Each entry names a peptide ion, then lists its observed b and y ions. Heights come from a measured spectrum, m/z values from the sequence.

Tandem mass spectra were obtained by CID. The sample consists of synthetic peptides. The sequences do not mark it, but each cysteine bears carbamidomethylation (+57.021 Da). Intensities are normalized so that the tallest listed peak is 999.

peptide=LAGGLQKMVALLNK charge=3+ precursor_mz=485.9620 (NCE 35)
185.128	90	b2
242.150	20	b3
244.166	20	y4 2+
261.156	30	y2
329.218	20	y6 2+
334.708	10	b7 2+
374.240	60	y3
394.739	20	y7 2+
400.228	70	b8 2+
412.255	100	b5
449.763	80	b9 2+
458.786	50	y8 2+
522.815	20	y9 2+
540.314	20	b6
541.823	50	b11 2+
558.361	240	y5
579.357	20	y10 2+
598.365	80	b12 2+
607.868	50	y11 2+
636.379	999	y12 2+
655.387	20	b13 2+
657.429	60	y6
668.409	20	b7
671.897	300	y13 2+
788.470	10	y7
799.449	50	b8
898.518	10	b9

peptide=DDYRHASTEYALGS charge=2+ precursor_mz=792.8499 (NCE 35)
510.256	20	y5
538.226	80	b9 2+
550.226	20	b4
619.757	280	b10 2+
655.276	999	b11 2+
677.823	90	y12 2+
687.284	30	b5
711.818	559	b12 2+
735.336	30	y13 2+
740.346	280	y7
758.322	70	b6
827.378	20	y8
845.354	40	b7
946.401	20	b8
1035.474	20	y10
1075.444	80	b9
1238.507	50	b10
1309.544	60	b11

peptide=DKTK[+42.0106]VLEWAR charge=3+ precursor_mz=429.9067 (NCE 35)
175.119	190	y1
216.621	60	y3 2+
244.129	60	b2
246.156	140	y2
258.145	80	b4 2+
281.143	110	y4 2+
307.679	320	b5 2+
337.685	619	y5 2+
345.177	50	b3
364.221	879	b6 2+
387.219	180	y6 2+
472.272	30	y7 2+
515.282	320	b4
521.782	330	b8 2+
522.795	170	y8 2+
557.301	40	b9 2+
561.278	999	y4
586.843	80	y9 2+
614.351	819	b5
674.362	380	y5
727.435	150	b6
773.430	20	y6
856.477	50	b7

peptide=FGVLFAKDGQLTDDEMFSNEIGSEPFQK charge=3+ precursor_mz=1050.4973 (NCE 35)
417.250	30	b4
422.240	30	y3
519.293	739	y4
564.318	40	b5
588.824	10	b11 2+
618.299	10	y11 2+
635.355	50	b6
648.335	110	y5
691.833	30	y12 2+
696.862	10	b13 2+
735.367	200	y6
754.375	40	b14 2+
757.353	40	y13 2+
763.450	40	b7
792.389	889	y7
818.896	60	b15 2+
878.477	50	b8
879.388	40	y15 2+
884.417	70	b16 2+
905.473	340	y8
935.499	40	b9
936.901	40	y16 2+
957.951	140	b17 2+
987.425	80	y17 2+
1001.467	100	b18 2+
1034.515	110	y9
1058.488	20	b19 2+
1063.557	80	b10
1107.997	20	y19 2+
1123.010	420	b20 2+
1136.507	40	y20 2+
1148.558	170	y10
1176.641	110	b11
1179.552	450	b21 2+
1194.021	50	y21 2+
1208.062	170	b22 2+
1235.590	330	y11
1251.578	160	b23 2+
1258.068	20	y22 2+
1277.689	50	b12
1293.587	120	y23 2+
1316.100	999	b24 2+
1364.626	50	b25 2+
1367.121	70	y24 2+
1382.659	160	y12
1392.716	50	b13
1423.663	50	y25 2+
1438.160	40	b26 2+
1502.189	150	b27 2+
1507.743	30	b14
1513.699	30	y13
1636.785	40	b15
1767.826	50	b16
1872.796	10	y16
1914.894	30	b17

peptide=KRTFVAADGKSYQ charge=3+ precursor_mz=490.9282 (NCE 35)
143.105	20	b2 2+
147.076	70	y1
263.137	10	y4 2+
267.163	30	b4 2+
285.203	20	b2
310.140	50	y2
316.698	190	b5 2+
349.161	50	y6 2+
352.216	330	b6 2+
384.680	210	y7 2+
386.251	10	b3
387.735	430	b7 2+
397.172	140	y3
420.198	100	y8 2+
445.248	689	b8 2+
469.733	170	y9 2+
473.759	220	b9 2+
525.267	60	y4
533.319	70	b4
537.806	70	b10 2+
581.322	80	b11 2+
582.288	529	y5
593.791	100	y11 2+
632.388	290	b5
662.854	859	b12 2+
671.841	160	y12 2+
697.315	999	y6
703.425	320	b6
768.352	599	y7
774.462	60	b7
839.389	240	y8
889.489	30	b8

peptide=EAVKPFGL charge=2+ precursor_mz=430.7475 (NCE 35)
132.102	42	y1
189.123	187	y2
201.087	42	b2
330.708	146	y6 2+
336.192	83	y3
433.245	83	y4
561.340	999	y5
660.408	104	y6

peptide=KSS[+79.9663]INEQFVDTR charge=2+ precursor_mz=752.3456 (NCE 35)
216.134	20	b2
276.167	999	y2
370.155	30	b6 2+
391.194	170	y3
490.262	120	y4
496.217	30	b4
557.252	10	b9 2+
561.283	20	y9 2+
610.260	40	b5
637.330	250	y5
644.782	10	y10 2+
665.290	30	b11 2+
688.298	609	y11 2+
739.302	90	b6
765.389	190	y6
867.361	70	b7
894.432	140	y7
1008.474	390	y8
1014.429	60	b8
1113.498	260	b9
1121.559	280	y9
1228.525	659	b10
1288.557	120	y10
1329.572	20	b11
1375.589	50	y11

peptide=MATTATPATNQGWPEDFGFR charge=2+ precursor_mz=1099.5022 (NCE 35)
379.209	30	y3
476.217	10	b5
526.277	80	y4
577.265	40	b6
641.304	50	y5
727.328	30	y12 2+
770.347	10	y6
811.373	140	y14 2+
861.897	120	y15 2+
867.400	999	y7
897.416	20	y16 2+
947.940	40	y17 2+
960.445	10	b10
998.463	50	y18 2+
1053.479	80	y8
1088.504	30	b11
1110.500	140	y9
1145.526	20	b12
1238.559	40	y10
1331.605	240	b13
1352.602	80	y11
1453.650	70	y12
1524.687	20	y13
1557.700	20	b15
1621.739	509	y14
1672.727	30	b16
1722.787	90	y15
1793.824	10	y16
1819.796	20	b17

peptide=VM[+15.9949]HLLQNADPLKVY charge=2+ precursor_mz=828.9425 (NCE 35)
384.170	20	b3
409.245	40	y3
497.254	40	b4
610.338	70	b5
619.381	310	y5
624.824	100	b11 2+
688.871	300	b12 2+
705.891	280	y12 2+
734.408	70	y6
738.397	999	b6
779.408	80	y13 2+
805.445	20	y7
852.440	30	b7
919.488	30	y8
923.477	70	b8
1038.504	440	b9
1047.547	40	y9
1135.556	10	b10
1160.631	60	y10
1248.641	150	b11
1273.715	40	y11
1376.735	20	b12
1410.774	20	y12

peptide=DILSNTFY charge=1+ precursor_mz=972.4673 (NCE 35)
329.150	24	y2
342.202	24	b3
429.234	72	b4
430.197	48	y3
543.277	60	b5
544.240	84	y4
631.272	277	y5
644.325	518	b6
744.356	337	y6
791.393	999	b7